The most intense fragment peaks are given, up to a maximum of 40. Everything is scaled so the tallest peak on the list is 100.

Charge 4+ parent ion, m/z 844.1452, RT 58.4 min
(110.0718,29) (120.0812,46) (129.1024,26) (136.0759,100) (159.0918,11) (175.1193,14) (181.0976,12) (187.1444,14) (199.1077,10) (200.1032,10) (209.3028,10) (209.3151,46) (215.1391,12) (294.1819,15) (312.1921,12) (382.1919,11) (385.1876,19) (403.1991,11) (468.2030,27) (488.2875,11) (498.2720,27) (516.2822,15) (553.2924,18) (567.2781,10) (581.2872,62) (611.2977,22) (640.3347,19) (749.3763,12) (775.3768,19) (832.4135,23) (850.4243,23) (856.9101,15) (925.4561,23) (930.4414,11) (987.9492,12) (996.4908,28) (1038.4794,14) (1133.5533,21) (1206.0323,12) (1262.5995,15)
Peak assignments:
ion	m/z
y1	175.1193
y5	611.2977
y8	925.4561
y9	996.4908
y10	1133.5533
y10^2+	567.2781
y11	1262.5995
y14^2+	775.3768
y15^2+	856.9101
y16^2+	930.4414
y17^2+	987.9492
y18^2+	1038.4794
y21^2+	1206.0323
b2	200.1032
b4	468.2030
b5	581.2872
b7	749.3763
b8	850.4243
b8-H2O	832.4135
a5	553.2924
int TI-CO	187.1444
int TI	215.1391
int MHL	382.1919
Imm-H	110.0718
Imm-F	120.0812
Imm-Y	136.0759
Top candidate: AQMHLPATIGDYTDFYSSIEHATNVGTMFR (0.99)
PTMs: none
Bonds covered: 17 of 29
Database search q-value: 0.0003
Source protein: Fumarylacetoacetase (BOX15_Mlig033367g2, A0A267GRP9)

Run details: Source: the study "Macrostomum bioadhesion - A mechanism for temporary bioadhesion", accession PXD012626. The origin of the sample is Macrostomum lignano. Sample conditions: strain: DV1. Proteolysis: trypsin. The mass spectrometer used was Q Exactive, with HCD as the fragmentation method.